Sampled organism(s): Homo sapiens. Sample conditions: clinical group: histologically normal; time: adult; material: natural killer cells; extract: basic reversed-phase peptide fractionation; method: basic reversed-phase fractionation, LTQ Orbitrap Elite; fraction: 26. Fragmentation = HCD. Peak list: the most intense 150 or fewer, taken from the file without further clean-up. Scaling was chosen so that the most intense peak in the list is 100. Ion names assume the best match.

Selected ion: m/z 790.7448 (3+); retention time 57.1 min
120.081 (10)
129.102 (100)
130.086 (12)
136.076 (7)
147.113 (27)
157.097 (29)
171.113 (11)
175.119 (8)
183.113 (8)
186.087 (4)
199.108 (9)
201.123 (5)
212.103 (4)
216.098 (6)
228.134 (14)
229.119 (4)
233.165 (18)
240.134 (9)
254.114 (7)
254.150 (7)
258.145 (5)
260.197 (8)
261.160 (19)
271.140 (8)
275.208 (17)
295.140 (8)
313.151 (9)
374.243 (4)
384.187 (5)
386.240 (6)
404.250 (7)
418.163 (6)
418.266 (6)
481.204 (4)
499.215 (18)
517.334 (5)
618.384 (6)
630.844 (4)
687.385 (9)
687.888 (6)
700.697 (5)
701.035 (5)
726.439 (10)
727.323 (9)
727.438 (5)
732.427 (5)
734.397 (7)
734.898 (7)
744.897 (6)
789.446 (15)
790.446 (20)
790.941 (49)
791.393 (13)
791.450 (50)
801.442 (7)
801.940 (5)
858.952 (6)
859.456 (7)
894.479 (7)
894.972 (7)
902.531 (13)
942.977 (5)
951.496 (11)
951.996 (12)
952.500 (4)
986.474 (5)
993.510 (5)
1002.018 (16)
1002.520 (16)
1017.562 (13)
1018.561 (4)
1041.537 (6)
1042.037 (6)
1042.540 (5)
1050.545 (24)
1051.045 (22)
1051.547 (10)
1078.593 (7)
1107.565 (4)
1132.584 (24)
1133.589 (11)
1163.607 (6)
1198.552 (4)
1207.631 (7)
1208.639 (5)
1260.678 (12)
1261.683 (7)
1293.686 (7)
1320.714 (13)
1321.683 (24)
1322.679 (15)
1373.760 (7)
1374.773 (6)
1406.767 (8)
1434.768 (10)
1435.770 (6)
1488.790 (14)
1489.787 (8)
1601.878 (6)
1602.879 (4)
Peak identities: a1 129.10; y1-NH3 130.09; y1 147.11; b1 157.10; internal LG 171.11; internal NA 186.09; internal PT 199.11; internal DI-CO 201.12; internal NP 212.10; internal TN 216.10; internal DI 229.12; internal EK-H2O 240.13; b2-NH3 254.11; internal EK 258.15; b2 271.14; y2 275.21; internal NPT-H2O 295.14; internal NPT 313.15; internal PTNA 384.19; y3-H2O 386.24; y3 404.25; internal PTNAD 499.22; y4 517.33; y5 618.38; y11 2+ 630.84; y12 2+ 687.39; y12 2+ isotope 687.89; y19 3+ 700.70; y19 3+ isotope 701.04; y6 732.43; y13 2+ 744.90; y14 2+ 801.44; y14 2+ isotope 801.94; y15 2+ 858.95; y15 2+ isotope 859.46; y16 2+ 894.48; y8 902.53; y17-NH3 2+ 942.98; y17 2+ 951.50; y17 2+ isotope 952.00; y17 2+ 2nd isotope 952.50; y18-NH3 2+ 993.51; y18 2+ 1002.02; y18 2+ isotope 1002.52; y9 1017.56; y9 isotope 1018.56; y19-H2O 2+ 1041.54; y19-H2O 2+ isotope 1042.04; y19-H2O 2+ 2nd isotope 1042.54; y19 2+ 1050.55; y19 2+ isotope 1051.05; y19 2+ 2nd isotope 1051.55; y20 2+ 1107.57; y10 1132.58; y10 isotope 1133.59; y11 1260.68; y11 isotope 1261.68; y12 1373.76; y12 isotope 1374.77; y13 1488.79; y13 isotope 1489.79; y14 1601.88; y14 isotope 1602.88
Top hit: [Carbamyl]-INPTNADIDLKDDLGNTLEKK
Certainty: confident, 99%
Other contenders: none
Calculated mass: 2369.2074 Da
Precursor mass error: +2.2 ppm
Order not fixed by the main ion series: L14-G15